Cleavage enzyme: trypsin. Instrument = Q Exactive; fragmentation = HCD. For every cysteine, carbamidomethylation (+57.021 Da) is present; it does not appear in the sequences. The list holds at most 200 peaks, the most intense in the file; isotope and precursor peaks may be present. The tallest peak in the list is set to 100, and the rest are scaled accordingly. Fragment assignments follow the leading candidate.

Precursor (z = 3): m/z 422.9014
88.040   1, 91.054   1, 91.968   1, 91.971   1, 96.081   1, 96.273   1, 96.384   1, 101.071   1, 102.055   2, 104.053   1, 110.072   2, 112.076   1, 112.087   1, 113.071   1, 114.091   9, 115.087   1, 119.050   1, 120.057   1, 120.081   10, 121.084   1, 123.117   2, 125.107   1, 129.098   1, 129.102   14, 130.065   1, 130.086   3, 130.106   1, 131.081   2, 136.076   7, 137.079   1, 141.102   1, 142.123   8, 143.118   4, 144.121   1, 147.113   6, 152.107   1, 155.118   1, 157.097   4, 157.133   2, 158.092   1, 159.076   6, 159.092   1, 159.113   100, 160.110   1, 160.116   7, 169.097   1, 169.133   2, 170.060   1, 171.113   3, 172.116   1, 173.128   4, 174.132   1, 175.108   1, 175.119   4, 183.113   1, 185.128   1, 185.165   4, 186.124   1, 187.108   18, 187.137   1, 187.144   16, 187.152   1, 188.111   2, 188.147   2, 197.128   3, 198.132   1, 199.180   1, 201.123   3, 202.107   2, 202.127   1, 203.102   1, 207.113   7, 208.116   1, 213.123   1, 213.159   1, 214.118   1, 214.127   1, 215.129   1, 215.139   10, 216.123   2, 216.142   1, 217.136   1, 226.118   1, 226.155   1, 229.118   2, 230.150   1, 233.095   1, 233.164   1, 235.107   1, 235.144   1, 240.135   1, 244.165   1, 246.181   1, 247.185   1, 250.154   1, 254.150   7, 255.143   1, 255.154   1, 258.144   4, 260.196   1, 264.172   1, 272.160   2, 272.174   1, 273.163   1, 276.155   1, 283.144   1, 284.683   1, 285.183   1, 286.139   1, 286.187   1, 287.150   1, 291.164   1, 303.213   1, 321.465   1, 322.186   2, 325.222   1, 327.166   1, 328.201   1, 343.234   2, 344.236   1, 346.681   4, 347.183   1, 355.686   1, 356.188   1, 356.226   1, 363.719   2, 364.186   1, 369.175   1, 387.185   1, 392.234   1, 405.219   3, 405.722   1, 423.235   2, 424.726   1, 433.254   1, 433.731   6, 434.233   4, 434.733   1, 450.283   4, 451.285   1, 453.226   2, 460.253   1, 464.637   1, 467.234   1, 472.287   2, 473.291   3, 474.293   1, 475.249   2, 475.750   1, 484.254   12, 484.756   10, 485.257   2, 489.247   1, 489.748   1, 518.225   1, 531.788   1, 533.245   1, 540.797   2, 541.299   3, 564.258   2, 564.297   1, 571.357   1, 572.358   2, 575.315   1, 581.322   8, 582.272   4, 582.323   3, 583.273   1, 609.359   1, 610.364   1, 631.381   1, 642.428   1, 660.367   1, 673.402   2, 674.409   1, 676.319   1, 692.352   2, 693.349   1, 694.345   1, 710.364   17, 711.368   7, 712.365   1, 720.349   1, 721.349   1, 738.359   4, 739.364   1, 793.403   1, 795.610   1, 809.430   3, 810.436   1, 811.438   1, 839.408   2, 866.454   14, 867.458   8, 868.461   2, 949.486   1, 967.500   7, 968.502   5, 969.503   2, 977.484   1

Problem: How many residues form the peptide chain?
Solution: It has 11 residues.

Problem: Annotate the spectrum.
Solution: 147.113 -> y(1) +K, 303.213 -> y(2) +R, 450.283 -> y(3) +F, 581.322 -> y(4) +M, 291.164 -> y(4)^2, 710.364 -> y(5) +E, 355.686 -> y(5)^2, 809.430 -> y(6) +V, 405.219 -> y(6)^2, 866.454 -> y(7) +G, 433.731 -> y(7)^2, 967.500 -> y(8) +T, 484.254 -> y(8)^2, 540.797 -> y(9)^2 +I, 187.108 -> b(2) +SV, 129.102 -> y(1)-H2O, 130.086 -> y(1)-NH3, 286.187 -> y(2)-NH3, 433.254 -> y(3)-NH3, 564.297 -> y(4)-NH3, 692.352 -> y(5)-H2O, 346.681 -> y(5)-H2O^2, 424.726 -> y(7)-H2O^2, 949.486 -> y(8)-H2O, 475.249 -> y(8)-H2O^2, 531.788 -> y(9)-H2O^2, 169.097 -> b(2)-H2O, 159.113 -> a(2), 131.081 -> internal-TG-CO, 157.097 -> internal-GV, 159.076 -> internal-TG, 185.165 -> internal-VI-CO, 187.144 -> internal-IT-CO, 197.128 -> internal-IT-H2O, 201.123 -> internal-VE-CO, 213.159 -> internal-VI, 215.139 -> internal-IT, 229.118 -> internal-VE, 240.135 -> internal-TGV-H2O, 254.150 -> internal-ITG-H2O, 258.144 -> internal-TGV, 272.160 -> internal-ITG, 286.139 -> internal-GVE, 387.185 -> internal-TGVE, 564.258 -> internal-EMFR, 102.055 -> immonium E, 104.053 -> immonium M, 112.087 -> immonium R-NH3, 120.081 -> immonium F, 121.084 -> immonium F 13C, 130.106 -> y(1)-H2O 13C, 160.116 -> a(2) 13C, 188.147 -> internal-IT-CO 13C, 198.132 -> internal-IT-H2O 13C, 202.127 -> internal-VE-CO 13C, 216.142 -> internal-IT 13C, 255.154 -> internal-ITG-H2O 13C, 273.163 -> internal-ITG 13C, 347.183 -> y(5)-H2O^2 13C, 356.188 -> y(5)^2 13C, 405.722 -> y(6)^2 13C, 434.233 -> y(7)^2 13C, 434.733 -> y(7)^2 13C2, 451.285 -> y(3) 13C, 475.750 -> y(8)-H2O^2 13C, 484.756 -> y(8)^2 13C, 485.257 -> y(8)^2 13C2, 541.299 -> y(9)^2 13C, 582.323 -> y(4) 13C, 711.368 -> y(5) 13C, 712.365 -> y(5) 13C2, 810.436 -> y(6) 13C, 811.438 -> y(6) 13C2, 867.458 -> y(7) 13C, 868.461 -> y(7) 13C2, 968.502 -> y(8) 13C, 969.503 -> y(8) 13C2

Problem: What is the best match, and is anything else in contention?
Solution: SVITGVEMFRK, 99%

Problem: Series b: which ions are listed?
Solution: b2.